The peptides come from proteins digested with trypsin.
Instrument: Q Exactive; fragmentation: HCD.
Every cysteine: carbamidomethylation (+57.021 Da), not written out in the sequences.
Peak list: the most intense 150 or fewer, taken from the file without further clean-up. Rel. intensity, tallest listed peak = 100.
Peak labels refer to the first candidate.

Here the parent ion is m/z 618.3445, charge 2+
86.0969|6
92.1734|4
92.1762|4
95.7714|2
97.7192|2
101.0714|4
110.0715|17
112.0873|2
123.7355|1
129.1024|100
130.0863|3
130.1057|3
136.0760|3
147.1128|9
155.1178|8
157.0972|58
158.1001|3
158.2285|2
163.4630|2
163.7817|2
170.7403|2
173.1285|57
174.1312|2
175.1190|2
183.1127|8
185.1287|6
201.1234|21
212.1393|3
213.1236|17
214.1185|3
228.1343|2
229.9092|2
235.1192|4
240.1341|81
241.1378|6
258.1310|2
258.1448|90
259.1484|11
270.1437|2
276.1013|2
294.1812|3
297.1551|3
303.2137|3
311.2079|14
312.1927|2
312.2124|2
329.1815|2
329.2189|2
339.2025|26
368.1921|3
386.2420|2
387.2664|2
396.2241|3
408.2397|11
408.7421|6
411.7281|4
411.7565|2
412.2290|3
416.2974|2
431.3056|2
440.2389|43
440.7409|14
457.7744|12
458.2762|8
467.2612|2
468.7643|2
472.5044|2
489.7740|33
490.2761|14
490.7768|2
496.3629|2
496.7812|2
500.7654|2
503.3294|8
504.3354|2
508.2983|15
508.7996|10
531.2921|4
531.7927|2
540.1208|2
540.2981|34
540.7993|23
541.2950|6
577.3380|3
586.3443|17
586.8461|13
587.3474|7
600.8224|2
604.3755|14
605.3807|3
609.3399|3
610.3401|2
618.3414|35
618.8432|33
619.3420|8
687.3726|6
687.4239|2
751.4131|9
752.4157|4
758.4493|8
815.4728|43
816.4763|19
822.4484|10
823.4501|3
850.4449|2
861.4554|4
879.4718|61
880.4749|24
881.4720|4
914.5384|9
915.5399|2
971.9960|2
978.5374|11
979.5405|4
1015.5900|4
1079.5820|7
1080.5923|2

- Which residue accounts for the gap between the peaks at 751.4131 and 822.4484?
  The interval measures 71.0353 and matches alanine (A), residue mass 71.0371.

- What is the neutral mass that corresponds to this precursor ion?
  1234.674 Da, where the mass equals 2 times (m/z − 1.00728).

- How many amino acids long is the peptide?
  Residue count: 12.

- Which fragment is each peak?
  {"86.0969": "imm L/I", "112.0873": "imm R-NH3", "129.1024": "a2", "130.0863": "y1-NH3", "130.1057": "a2 iso1", "147.1128": "y1", "157.0972": "b2", "158.1001": "b2 iso1", "173.1285": "int(VT-CO)", "174.1312": "int(VT-CO) iso1", "183.1127": "int(VT-H2O)", "201.1234": "int(VT)", "228.1343": "int(VGA)", "240.1341": "b3-H2O", "241.1378": "b3-H2O iso1", "258.1448": "b3", "259.1484": "b3 iso1", "276.1013": "int(GAM[+15.9949])", "303.2137": "y2", "329.1815": "int(TVGA)", "339.2025": "b4-H2O", "396.2241": "b5-H2O", "408.2397": "y8-CH4SO++", "408.7421": "y8-CH4SO++ iso1", "411.7281": "y7++", "412.2290": "y7++ iso1", "416.2974": "y3", "440.2389": "y8++", "440.7409": "y8++ iso1", "457.7744": "y9-CH4SO++", "458.2762": "y9-CH4SO++ iso1", "467.2612": "b6-H2O", "489.7740": "y9++", "490.2761": "y9++ iso1", "490.7768": "y9++ iso2", "503.3294": "y4", "504.3354": "y4 iso1", "508.2983": "y10-CH4SO++", "508.7996": "y10-CH4SO++ iso1", "531.2921": "y10-H2O++", "531.7927": "y10-H2O++ iso1", "540.2981": "y10++", "540.7993": "y10++ iso1", "586.3443": "p-CH4SO++", "586.8461": "p-CH4SO++ iso1", "587.3474": "p-CH4SO++ iso2", "604.3755": "y5", "605.3807": "y5 iso1", "609.3399": "p-H2O++", "618.3414": "p++", "618.8432": "p++ iso1", "619.3420": "p++ iso2", "751.4131": "y6", "752.4157": "y6 iso1", "758.4493": "y7-CH4SO", "815.4728": "y8-CH4SO", "816.4763": "y8-CH4SO iso1", "822.4484": "y7", "823.4501": "y7 iso1", "861.4554": "y8-H2O", "879.4718": "y8", "880.4749": "y8 iso1", "881.4720": "y8 iso2", "914.5384": "y9-CH4SO", "915.5399": "y9-CH4SO iso1", "978.5374": "y9", "979.5405": "y9 iso1", "1015.5900": "y10-CH4SO", "1079.5820": "y10", "1080.5923": "y10 iso1"}

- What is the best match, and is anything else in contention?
  GVTVGAM[+15.9949]TSLRK 99%

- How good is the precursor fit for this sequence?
  The m/z should be 618.3425 in theory, so the error is +3.3 ppm.

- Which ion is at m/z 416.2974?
  The annotation at m/z 416.2974 is y3, which stands for the last 3 residues (LRK), charge 1+.

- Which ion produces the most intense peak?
  Identity of m/z 129.1024: a2 - the first 2 residues (GV), charge 1+, minus CO.